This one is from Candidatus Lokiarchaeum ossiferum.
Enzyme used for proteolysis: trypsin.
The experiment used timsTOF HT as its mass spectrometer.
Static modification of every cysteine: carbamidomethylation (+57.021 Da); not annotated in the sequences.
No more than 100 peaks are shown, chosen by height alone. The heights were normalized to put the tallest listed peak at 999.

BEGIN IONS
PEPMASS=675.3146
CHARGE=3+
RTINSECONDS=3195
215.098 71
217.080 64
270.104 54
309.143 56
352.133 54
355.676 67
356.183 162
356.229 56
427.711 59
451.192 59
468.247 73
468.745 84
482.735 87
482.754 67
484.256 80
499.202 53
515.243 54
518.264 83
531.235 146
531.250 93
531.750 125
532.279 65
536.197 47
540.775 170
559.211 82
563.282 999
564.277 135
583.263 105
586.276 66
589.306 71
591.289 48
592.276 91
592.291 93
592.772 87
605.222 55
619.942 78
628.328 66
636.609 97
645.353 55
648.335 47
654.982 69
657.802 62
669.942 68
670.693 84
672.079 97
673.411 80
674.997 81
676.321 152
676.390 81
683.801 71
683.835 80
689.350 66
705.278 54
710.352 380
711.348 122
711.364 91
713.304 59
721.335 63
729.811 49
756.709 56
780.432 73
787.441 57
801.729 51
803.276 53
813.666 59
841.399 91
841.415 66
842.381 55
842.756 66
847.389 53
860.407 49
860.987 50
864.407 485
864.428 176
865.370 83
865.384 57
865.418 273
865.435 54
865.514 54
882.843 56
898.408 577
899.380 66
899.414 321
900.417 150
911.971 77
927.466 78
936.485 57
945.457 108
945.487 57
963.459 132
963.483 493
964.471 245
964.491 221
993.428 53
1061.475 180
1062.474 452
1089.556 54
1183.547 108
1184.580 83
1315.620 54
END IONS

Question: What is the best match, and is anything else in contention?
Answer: KINYETDVYGMFPDFGK
Reliability: confident, 99%
Alternative assignments: none

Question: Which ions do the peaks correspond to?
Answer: 563.282 y5+, 710.352 y6+, 355.676 y6++, 841.399 y7+, 898.408 y8+, 1061.475 y9+, 531.235 y9++, 356.229 b3+, 648.335 b5+, 864.407 b7+, 963.483 b8+, 1183.547 b10+, 592.291 b10++, 657.802 b11++, 847.389 b7-NH3+, 945.457 b8-H2O+, 352.133 internal YGM, 499.202 internal YGMF, 899.414 y8+ iso1, 900.417 y8+ iso2, 964.491 b8+ iso1

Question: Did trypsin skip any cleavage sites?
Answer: Missed sites: 1, after K1.

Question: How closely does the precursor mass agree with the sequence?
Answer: Computed m/z 675.3205, giving -8.8 ppm error.